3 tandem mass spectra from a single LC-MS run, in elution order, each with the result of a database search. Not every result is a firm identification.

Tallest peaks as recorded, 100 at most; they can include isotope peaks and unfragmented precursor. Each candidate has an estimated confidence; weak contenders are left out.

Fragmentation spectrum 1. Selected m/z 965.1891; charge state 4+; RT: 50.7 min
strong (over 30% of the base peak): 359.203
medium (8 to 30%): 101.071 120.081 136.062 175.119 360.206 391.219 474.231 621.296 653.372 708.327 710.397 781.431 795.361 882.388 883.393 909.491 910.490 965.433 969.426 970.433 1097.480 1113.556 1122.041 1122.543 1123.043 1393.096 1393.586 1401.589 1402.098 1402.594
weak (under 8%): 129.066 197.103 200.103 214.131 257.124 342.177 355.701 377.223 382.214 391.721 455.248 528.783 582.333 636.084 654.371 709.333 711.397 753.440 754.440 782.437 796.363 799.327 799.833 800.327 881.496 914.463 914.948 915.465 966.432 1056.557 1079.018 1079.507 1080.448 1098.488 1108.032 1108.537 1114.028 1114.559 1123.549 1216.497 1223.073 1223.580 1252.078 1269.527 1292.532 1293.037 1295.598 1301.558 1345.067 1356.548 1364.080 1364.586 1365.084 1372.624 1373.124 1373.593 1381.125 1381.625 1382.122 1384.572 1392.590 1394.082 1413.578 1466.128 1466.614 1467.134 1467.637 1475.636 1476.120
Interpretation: GRPASLAGAQFGGSGLEDRPSSGSW[Oxidation]GSGDQSSSSFDPSR
ID confidence: 0.90
Lower-ranked matches: none
Share of listed intensity explained: 83%
Source protein: Transcription factor E2-alpha (TCF3, P15923)
Precursor neutral mass: 3856.727 Da
Interpreted peaks: y_1 175.119, y_3 359.203, y_4 474.231, y_5 621.296, y_6 708.327, y_7 795.361, y_8 882.388, y_9 969.426, y_10 1097.480, y_12 1269.527, y_13 1356.548, y_14 1413.578, y_28(2+) 1401.589, b_2 214.131, b_4 382.214, b_6 582.333, b_7 653.372, b_8 710.397, b_8(2+) 355.701, b_9 781.431, b_9(2+) 391.219, b_10 909.491, b_10(2+) 455.248, b_11 1056.557, b_11(2+) 528.783, b_12 1113.556, b_19(2+) 914.463, b_24(2+) 1122.041, b_25(2+) 1223.073, b_29(2+) 1381.125, y_3-NH3 342.177, y_10-NH3 1080.448, y_15-H2O(2+) 799.327, y_25-NH3(2+) 1292.532, y_27-H2O(2+) 1364.080, y_28-H2O(2+) 1392.590, y_29-H2O(2+) 1466.128, b_2-NH3 197.103, b_29-NH3(2+) 1372.624, a_10 881.496, int AG 129.066, int AQ 200.103, int GAQ 257.124, immonium Q 101.071, immonium F 120.081, y_3 M+1 360.206, b_9(2+) M+1 391.721, b_7 M+1 654.371, y_6 M+1 709.333, b_8 M+1 711.397, b_9 M+1 782.437, y_7 M+1 796.363, y_15-H2O(2+) M+1 799.833, y_8 M+1 883.393, b_10 M+1 910.490, y_9 M+1 970.433, y_10 M+1 1098.488, b_12 M+1 1114.559, b_24(2+) M+1 1122.543, b_24(2+) M+2 1123.043, b_24(2+) M+3 1123.549, b_25(2+) M+1 1223.580, y_25-NH3(2+) M+1 1293.037, y_27-H2O(2+) M+1 1364.586, y_27-H2O(2+) M+2 1365.084, b_29-NH3(2+) M+1 1373.124, b_29(2+) M+1 1381.625, b_29(2+) M+2 1382.122, y_28-H2O(2+) M+1 1393.096, y_28-H2O(2+) M+2 1393.586, y_28-H2O(2+) M+3 1394.082, y_28(2+) M+1 1402.098, y_28(2+) M+2 1402.594

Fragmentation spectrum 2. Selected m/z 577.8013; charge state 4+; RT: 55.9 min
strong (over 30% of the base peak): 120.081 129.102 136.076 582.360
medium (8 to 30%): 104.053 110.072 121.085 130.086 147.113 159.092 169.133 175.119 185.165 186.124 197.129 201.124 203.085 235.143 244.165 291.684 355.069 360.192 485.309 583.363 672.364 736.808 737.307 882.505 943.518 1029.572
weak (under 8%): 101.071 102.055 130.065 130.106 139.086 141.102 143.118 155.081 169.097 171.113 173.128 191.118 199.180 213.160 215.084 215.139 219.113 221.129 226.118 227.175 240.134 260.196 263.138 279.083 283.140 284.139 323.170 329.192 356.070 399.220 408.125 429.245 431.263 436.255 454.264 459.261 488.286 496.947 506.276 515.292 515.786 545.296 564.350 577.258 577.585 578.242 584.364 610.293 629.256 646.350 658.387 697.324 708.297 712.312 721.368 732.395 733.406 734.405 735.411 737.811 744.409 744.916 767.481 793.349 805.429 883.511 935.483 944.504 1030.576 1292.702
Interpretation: MM[Oxidation]EN[Deamidated]GIKPVYVFDGKPPQLK
ID confidence: 0.60
Lower-ranked matches: M[Oxidation]MEN[Deamidated]GIKPVYVFDGKPPQLK 0.30; M[Oxidation]MENGIKPVYVFDGKPPQLK via the M+1 peak 0.10
Source protein: Flap endonuclease 1 (FEN1, P39748)
Precursor neutral mass: 2307.176 Da
Interpreted peaks for the first candidate: y_1 147.113, y_2 260.196, y_4 485.309, y_5 582.360, y_5(2+) 291.684, y_7 767.481, y_8 882.505, y_9 1029.572, y_9(2+) 515.292, y_11(2+) 646.350, y_13(2+) 744.409, b_2 279.083, b_3 408.125, b_19(3+) 721.368, y_1-H2O 129.102, y_1-NH3 130.086, b_2-CH4SO 215.084, b_6-CH4SO 629.256, int PPQ 323.170, int PVY 360.192, int PPQL 436.255, int PVYV 459.261, int KPVY 488.286, immonium Q 101.071, immonium E 102.055, immonium M 104.053, immonium F 120.081, immonium Y 136.076, immonium F M+1 121.085, y_1-H2O M+1 130.106, y_5 M+1 583.363, y_5 M+2 584.364, y_13(2+) M+1 744.916, y_8 M+1 883.511, y_9 M+1 1030.576

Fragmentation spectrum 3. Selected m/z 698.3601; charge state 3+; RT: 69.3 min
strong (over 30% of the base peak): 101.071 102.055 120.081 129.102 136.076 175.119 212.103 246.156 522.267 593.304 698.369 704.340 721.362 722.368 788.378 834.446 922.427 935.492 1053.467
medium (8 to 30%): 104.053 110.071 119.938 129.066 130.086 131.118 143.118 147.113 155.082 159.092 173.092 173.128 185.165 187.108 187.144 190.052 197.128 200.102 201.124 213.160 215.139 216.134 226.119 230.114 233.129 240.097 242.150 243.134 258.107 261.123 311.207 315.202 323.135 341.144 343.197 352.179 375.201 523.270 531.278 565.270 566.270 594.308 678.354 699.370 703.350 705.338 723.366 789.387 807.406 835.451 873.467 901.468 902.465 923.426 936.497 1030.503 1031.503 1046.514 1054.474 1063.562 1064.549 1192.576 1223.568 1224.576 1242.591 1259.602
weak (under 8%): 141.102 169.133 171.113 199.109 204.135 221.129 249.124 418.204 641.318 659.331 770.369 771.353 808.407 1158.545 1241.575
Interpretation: none found
Precursor neutral mass: 2092.058 Da

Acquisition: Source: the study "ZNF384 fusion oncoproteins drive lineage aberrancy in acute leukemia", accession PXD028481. The sample was obtained from Homo sapiens. Peptides were produced with trypsin as the protease. Data were collected with HCD fragmentation on Q Exactive.